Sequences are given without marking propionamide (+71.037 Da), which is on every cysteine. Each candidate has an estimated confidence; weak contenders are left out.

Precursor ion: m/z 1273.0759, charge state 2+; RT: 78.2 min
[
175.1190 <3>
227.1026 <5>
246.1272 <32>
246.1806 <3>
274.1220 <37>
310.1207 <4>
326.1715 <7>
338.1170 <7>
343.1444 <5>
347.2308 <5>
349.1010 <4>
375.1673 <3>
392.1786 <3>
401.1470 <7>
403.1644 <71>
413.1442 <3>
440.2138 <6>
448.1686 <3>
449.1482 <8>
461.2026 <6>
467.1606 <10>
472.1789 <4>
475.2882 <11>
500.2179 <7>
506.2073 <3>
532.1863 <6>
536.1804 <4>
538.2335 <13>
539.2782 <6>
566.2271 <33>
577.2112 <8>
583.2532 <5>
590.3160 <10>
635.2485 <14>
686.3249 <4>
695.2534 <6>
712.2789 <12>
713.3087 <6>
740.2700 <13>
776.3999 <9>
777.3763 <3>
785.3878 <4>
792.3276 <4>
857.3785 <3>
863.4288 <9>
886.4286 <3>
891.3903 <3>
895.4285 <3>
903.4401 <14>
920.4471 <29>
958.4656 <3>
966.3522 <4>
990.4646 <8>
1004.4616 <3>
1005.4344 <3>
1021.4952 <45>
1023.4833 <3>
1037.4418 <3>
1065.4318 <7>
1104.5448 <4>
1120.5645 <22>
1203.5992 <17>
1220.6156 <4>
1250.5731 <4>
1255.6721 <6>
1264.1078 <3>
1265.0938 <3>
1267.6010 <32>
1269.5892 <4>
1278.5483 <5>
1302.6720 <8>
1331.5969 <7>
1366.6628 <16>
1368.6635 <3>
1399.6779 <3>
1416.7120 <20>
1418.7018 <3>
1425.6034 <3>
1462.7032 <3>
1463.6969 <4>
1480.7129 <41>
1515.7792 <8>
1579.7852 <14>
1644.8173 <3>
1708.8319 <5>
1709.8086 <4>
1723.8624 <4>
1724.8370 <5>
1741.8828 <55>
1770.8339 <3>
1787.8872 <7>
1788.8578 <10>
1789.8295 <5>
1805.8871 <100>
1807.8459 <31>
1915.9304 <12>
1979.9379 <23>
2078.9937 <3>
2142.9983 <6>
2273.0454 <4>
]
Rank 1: CVEYCPEVNVM[Oxidation]VTGSWDQTVK [99%]
Formula: C109H169N27O37S3
Monoisotopic mass: 2544.1335 Da
Mass error: +1.5 ppm
Matched intensity: 79%
Cleavages seen: 18 of 20
Protein match: Mitotic checkpoint protein BUB3 (BUB3, O43684)
Location: 101-121
Peaks accounted for: y2 (246.1806), y3 (347.2308), y4 (475.2882), y5 (590.3160), y6 (776.3999), y7 (863.4288), y8 (920.4471), y9 (1021.4952), y10 (1120.5645), y11 (1267.6010), y12 (1366.6628), y13 (1480.7129), y14 (1579.7852), y15 (1708.8319), y16 (1805.8871), y16^2 (903.4401), y17 (1979.9379), y17^2 (990.4646), y18 (2142.9983), b2 (274.1220), b3 (403.1644), b4 (566.2271), b5 (740.2700), b8 (1065.4318), b10 (1278.5483), b11 (1425.6034), y9-17 (1004.4616), y11-64 (1203.5992), y11-17 (1250.5731), y12-64 (1302.6720), y13-64 (1416.7120), y13-18 (1462.7032), y13-17 (1463.6969), y14-64 (1515.7792), y15-64 (1644.8173), y16-64 (1741.8828), y16-18 (1787.8872), y16-17 (1788.8578), y17-64 (1915.9304), y17-64^2 (958.4656), y18-64 (2078.9937), a2 (246.1272), a3 (375.1673), a4 (538.2335), a5 (712.2789), a8 (1037.4418), internal PE (227.1026), internal YC-28 (310.1207), internal PEV (326.1715), internal YC (338.1170), internal CPE (401.1470), internal PEVN (440.2138), internal EYC-18 (449.1482), internal EYC (467.1606), internal CPEV (500.2179)

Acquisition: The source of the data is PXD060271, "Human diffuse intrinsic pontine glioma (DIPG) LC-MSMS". The origin of the sample is Homo sapiens. The proteins underwent trypsin digestion. MS2 spectra: HCD, acquired on Q Exactive HF.